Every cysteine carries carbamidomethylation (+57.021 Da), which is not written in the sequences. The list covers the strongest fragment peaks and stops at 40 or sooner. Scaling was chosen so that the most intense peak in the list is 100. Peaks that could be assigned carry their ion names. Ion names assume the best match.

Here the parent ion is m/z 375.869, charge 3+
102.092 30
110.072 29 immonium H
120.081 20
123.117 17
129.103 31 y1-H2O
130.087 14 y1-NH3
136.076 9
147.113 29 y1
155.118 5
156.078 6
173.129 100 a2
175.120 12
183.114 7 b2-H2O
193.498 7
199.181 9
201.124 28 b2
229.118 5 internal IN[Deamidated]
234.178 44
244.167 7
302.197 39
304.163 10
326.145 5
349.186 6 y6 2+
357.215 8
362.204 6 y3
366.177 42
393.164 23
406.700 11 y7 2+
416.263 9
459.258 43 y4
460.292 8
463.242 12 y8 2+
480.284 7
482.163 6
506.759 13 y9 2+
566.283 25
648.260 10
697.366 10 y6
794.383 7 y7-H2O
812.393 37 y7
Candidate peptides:
#1 LSIN[Deamidated]THPSQK	high
Order taken from the database: T5-H6, S8-Q9

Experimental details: Sample origin: Homo sapiens. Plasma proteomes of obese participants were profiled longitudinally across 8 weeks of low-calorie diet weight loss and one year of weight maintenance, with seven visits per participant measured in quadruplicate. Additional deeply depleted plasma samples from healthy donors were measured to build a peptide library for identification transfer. The sample: material: blood plasma; clinical group: obesity; extract: undepleted plasma digest. The protein sample was treated with trypsin for digestion. Dissociation method: HCD.